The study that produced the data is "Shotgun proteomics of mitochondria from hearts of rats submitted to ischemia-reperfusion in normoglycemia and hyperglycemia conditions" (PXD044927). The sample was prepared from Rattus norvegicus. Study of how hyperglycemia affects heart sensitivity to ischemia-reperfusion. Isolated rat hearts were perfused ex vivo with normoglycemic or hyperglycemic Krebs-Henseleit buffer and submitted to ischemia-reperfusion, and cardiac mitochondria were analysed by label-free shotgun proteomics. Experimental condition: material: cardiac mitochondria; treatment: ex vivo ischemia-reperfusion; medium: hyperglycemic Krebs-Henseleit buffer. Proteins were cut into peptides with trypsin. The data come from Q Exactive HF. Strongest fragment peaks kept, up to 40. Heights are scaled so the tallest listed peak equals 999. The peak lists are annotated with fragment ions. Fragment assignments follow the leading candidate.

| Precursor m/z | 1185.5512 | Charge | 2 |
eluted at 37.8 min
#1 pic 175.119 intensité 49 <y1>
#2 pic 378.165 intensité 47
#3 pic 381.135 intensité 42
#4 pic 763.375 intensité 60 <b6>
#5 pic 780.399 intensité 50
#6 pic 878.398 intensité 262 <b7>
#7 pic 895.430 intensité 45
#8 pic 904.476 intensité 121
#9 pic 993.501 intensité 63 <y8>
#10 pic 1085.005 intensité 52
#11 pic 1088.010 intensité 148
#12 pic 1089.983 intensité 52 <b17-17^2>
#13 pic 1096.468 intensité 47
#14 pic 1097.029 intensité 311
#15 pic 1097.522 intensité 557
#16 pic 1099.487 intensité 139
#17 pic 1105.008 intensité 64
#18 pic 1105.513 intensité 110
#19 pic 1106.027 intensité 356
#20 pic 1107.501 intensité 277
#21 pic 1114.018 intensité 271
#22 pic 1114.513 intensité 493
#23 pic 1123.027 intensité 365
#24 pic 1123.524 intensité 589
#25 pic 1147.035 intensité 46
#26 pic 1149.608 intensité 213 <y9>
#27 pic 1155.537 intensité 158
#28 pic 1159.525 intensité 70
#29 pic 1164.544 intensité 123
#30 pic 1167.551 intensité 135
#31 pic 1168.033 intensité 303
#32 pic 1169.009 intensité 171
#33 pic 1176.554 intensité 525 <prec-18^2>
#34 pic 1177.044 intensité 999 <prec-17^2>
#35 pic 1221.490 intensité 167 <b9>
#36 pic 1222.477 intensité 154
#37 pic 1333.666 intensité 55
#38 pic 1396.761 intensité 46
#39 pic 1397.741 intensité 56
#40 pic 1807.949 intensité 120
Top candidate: YNISREDC[Nethylmaleimide]DRYALQSQQR [very likely, 90%]
Molecular formula: C98H152N32O35S | Precursor error: +2.5 ppm | Bond coverage: 5 of 17 | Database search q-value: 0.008 | Source protein: 3-ketoacyl-CoA thiolase, mitochondrial (Acaa2, P13437) | Residues: 172-189 | Protein's organism: Rattus norvegicus